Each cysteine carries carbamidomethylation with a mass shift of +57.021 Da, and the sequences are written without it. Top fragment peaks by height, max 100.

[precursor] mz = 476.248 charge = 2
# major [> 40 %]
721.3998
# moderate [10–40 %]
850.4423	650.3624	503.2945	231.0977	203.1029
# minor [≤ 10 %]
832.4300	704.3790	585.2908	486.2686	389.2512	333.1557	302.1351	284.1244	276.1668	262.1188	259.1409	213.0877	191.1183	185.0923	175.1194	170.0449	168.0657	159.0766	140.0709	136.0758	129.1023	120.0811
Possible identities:
1) TEAFNITR (prob. 0.99)
Mods: none
Monoisotopic mass: 950.4821 Da
Intensity explained: 91%
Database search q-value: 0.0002
Measured neutral mass: 950.481 Da
Order not fixed by the main ion series: none
Interpreted peaks:
721.3998 → y6
203.1029 → a2
650.3624 → y5
231.0977 → b2
503.2945 → y4
850.4423 → y7
302.1351 → b3
175.1194 → y1
389.2512 → y3
276.1668 → y2
120.0811 → imm F
333.1557 → internal-AFN
486.2686 → y4-NH3
262.1188 → internal-FN
832.4300 → y7-H2O
284.1244 → b3-H2O
259.1409 → y2-NH3
704.3790 → y6-NH3
213.0877 → b2-H2O

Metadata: The study covers Spodoptera frugiperda and Trichoplusia ni. Conditions of this sample: strain: High Five; material: cells; extract: tryptic peptides, high pH reversed-phase prefractionated; method: MaxQuant Andromeda peak list, HCD FTMS. Digestion of the proteins employed trypsin. Multiply charged fragments may be listed at their singly charged m/z, since the data were charge-deconvoluted.